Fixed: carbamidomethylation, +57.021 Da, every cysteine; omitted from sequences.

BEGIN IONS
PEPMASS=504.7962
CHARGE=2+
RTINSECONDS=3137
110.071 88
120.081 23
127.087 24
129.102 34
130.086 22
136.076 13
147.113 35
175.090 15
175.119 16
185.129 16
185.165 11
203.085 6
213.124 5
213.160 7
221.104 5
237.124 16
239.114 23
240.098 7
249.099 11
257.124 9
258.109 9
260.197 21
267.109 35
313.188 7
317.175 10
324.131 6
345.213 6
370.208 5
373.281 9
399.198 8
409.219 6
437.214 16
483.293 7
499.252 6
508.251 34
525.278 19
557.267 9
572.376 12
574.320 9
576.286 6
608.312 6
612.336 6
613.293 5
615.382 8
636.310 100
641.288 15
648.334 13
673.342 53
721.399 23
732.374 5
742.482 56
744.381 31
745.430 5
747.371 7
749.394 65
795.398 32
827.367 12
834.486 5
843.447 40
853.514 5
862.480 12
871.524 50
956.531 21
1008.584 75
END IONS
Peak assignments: 147.113 [y1], 260.197 [y2], 373.281 [y3], 742.482 [y6], 871.524 [y7], 267.109 [b2], 508.251 [b4], 636.310 [b5], 749.394 [b6], 862.480 [b7], 129.102 [y1-18], 130.086 [y1-17], 853.514 [y7-18], 249.099 [b2-18], 732.374 [b6-17], 239.114 [a2], 608.312 [a5], 721.399 [a6], 834.486 [a7], 1008.584 [precursor], 240.098 [int EQ-18], 258.109 [int EQ], 370.208 [int QLQ], 483.293 [int QLQL], 499.252 [int EQLQ], 110.071 [imm. H]
Candidate: HEQLQLIK
Confidence: 0.99
PTMs: none; Molecular formula: C45H77N13O13; Precursor mass error: +1.5 ppm; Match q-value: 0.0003; Measured neutral mass: 1007.578 Da; Order taken from the database: Q3-L4

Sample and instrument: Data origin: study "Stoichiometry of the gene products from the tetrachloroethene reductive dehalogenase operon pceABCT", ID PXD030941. The protease here was trypsin. Tandem mass spectra were obtained on Orbitrap Exploris 480.